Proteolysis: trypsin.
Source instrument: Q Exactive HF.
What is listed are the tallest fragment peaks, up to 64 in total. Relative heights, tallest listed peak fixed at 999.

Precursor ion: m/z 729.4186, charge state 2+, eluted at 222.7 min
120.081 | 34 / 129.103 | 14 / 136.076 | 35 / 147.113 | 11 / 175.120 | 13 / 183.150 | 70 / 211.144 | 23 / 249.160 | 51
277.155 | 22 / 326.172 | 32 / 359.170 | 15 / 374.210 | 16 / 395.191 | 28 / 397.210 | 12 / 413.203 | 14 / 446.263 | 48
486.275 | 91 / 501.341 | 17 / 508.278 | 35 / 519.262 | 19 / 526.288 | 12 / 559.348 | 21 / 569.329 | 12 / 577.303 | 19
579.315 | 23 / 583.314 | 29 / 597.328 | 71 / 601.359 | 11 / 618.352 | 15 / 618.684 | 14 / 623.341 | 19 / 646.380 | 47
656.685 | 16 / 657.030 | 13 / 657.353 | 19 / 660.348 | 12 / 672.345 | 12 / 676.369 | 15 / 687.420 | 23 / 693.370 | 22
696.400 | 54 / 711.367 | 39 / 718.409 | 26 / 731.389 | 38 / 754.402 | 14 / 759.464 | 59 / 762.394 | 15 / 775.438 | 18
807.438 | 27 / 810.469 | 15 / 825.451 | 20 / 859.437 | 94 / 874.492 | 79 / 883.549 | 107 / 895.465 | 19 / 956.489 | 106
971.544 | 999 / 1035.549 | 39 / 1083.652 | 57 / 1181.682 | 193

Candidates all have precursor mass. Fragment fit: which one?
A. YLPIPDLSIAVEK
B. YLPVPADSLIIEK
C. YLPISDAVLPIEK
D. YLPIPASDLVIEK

The peptide is YLPIPDLSIAVEK (A).

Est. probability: 99%
Fragment matches:
129.10 → y1-H2O
136.08 → imm Y
147.11 → y1
183.15 → internal LP-CO
211.14 → internal LP
249.16 → a2
277.16 → b2
326.17 → internal IPD
374.21 → b3
413.20 → internal PDLS
446.26 → y4
486.28 → y9^2
526.29 → internal PDLSI
559.35 → y5
597.33 → internal PDLSIA
623.34 → internal PIPDLS
646.38 → y6
759.46 → y7
874.49 → y8
971.54 → y9
1181.68 → y11